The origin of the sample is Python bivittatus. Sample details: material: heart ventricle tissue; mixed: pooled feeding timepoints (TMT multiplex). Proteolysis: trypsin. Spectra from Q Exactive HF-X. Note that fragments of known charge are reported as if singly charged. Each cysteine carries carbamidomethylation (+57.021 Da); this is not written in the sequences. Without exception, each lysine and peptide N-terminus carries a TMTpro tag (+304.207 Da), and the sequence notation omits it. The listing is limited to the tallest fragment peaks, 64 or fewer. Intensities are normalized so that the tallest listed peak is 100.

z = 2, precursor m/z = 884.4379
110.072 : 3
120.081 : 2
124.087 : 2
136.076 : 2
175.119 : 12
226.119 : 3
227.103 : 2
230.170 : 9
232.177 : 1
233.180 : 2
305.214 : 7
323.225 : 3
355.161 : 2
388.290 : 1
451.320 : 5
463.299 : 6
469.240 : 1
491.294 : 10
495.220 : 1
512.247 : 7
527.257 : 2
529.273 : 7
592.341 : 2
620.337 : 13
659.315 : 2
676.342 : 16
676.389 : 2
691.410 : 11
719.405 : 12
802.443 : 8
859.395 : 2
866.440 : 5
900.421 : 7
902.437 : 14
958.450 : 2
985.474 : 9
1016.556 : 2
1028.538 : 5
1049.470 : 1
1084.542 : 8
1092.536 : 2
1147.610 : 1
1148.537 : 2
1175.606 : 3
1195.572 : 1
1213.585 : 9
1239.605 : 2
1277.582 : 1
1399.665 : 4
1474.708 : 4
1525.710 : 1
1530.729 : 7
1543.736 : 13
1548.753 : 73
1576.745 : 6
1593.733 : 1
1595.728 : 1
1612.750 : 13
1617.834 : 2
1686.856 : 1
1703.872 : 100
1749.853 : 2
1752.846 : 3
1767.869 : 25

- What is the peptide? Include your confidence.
  1. WEVM[+15.9949]PEFPQER: 99%

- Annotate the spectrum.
  1767.869 prec, 676.342 y5, 902.437 y7, 620.337 b2, 719.405 b3, 175.119 y1, 691.410 a3, 491.294 b1, 1213.585 y10-CH4SO, 985.474 y8-CH4SO, 1084.542 y9-CH4SO, 802.443 b4-CH4SO, 512.247 y4-NH3, 529.273 y4, 305.214 cleaved tag, 1576.745 b10-NH3, 463.299 a1, 866.440 b4, 1028.538 b6-CH4SO, 1175.606 b7-CH4SO, 120.081 imm F, 355.161 int PQE, 592.341 a2, 659.315 y5-NH3, 1092.536 b6, 1148.537 y9, 1239.605 b7, 1049.470 y8, 1277.582 y10

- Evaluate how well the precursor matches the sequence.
  From the calculated m/z, 884.4384, an error of -0.6 ppm follows.

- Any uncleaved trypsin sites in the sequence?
  The peptide contains none.

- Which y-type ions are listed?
  y1, y4, y5, y7, y8, y9 and y10.

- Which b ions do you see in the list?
  b1, b2, b3, b4, b6 and b7.